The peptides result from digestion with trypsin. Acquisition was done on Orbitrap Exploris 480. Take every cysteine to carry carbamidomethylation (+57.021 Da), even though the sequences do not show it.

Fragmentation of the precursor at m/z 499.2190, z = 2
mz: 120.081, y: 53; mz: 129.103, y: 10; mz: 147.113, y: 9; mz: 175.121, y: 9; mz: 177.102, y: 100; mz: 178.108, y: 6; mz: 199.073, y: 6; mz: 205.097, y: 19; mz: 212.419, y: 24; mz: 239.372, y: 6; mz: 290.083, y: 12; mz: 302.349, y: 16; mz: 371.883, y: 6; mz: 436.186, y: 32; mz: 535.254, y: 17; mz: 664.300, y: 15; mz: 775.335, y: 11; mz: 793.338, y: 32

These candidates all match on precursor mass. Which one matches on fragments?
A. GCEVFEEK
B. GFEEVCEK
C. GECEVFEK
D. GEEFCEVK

B
Matching b and y ions: 1 for A, 6 for B, 1 for C and 2 for D.

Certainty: 0.99
Ions assigned: 120.081 -> immonium F, 129.103 -> y1-H2O, 147.113 -> y1, 177.102 -> a2, 178.108 -> a2 13C, 205.097 -> b2, 290.083 -> CE internal, 436.186 -> y3, 535.254 -> y4, 664.300 -> y5, 775.335 -> y6-H2O, 793.338 -> y6